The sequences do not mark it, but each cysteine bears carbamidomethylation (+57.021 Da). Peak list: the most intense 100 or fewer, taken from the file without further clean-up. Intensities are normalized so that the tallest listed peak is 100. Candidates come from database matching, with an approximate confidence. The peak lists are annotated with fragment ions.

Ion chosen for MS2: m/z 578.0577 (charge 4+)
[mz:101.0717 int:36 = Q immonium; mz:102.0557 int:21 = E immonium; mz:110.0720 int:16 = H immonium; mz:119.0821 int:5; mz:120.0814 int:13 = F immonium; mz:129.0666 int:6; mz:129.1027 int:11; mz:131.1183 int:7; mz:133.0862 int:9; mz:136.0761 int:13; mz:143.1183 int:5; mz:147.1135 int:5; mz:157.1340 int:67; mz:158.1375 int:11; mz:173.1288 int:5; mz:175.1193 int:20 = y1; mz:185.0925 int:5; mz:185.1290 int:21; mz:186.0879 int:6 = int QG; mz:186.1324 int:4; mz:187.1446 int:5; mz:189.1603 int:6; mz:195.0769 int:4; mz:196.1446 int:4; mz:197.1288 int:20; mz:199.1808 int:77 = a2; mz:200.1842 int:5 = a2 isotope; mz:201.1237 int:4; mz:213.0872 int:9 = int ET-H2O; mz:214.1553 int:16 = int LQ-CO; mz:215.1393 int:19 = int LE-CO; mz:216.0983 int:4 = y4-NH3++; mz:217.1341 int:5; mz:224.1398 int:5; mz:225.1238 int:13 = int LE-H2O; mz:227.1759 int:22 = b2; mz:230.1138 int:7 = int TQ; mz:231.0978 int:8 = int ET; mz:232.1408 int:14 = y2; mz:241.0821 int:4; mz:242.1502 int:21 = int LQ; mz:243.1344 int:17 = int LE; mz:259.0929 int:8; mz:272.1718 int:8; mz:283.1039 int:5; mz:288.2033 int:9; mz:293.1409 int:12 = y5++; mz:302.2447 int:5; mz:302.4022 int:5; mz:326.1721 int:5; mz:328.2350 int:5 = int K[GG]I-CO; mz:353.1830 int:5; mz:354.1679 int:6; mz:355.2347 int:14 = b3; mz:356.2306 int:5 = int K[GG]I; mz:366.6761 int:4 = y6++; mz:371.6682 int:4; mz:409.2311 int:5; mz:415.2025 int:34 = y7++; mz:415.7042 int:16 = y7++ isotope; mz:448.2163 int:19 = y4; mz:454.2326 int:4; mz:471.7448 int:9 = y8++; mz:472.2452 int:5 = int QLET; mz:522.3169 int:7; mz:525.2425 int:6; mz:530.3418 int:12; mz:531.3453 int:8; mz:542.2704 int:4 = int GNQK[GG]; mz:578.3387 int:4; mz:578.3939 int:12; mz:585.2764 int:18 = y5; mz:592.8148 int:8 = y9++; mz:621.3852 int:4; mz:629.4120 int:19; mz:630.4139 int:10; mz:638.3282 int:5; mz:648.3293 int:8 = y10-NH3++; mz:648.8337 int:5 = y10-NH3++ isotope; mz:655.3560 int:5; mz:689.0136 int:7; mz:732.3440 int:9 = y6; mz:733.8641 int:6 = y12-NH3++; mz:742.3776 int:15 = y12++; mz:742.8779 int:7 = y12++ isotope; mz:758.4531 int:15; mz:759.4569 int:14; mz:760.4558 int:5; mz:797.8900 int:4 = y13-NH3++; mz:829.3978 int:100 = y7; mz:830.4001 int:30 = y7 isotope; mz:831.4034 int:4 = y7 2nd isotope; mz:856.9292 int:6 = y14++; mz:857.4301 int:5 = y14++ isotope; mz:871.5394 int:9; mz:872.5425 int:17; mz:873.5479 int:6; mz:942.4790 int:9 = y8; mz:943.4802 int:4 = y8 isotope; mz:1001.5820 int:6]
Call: LLQLETQGNQK[GG]IPFHSEGR (confidence 0.99)
Modified residues: a diglycine remnant of ubiquitin on K11
Calculated mass: 2308.1924 Da
Precursor mass error: +4.0 ppm
Bond coverage: 12 of 18
Protein's organism: Homo sapiens
Measured neutral mass: 2308.202 Da

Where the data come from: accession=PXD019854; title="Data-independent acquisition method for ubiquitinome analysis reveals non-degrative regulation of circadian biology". Sampled organism(s): Homo sapiens. Sample details: strain: U2OS; material: cells; treatment: MG132 (proteasome inhibitor); dose: 10 µM; time: 4 h; medium: DMEM with 10% fetal bovine serum; extract: diGly (K-ε-GG) antibody enrichment; fraction: pool P2. Digested with trypsin. How were the spectra acquired? On Q Exactive, using HCD.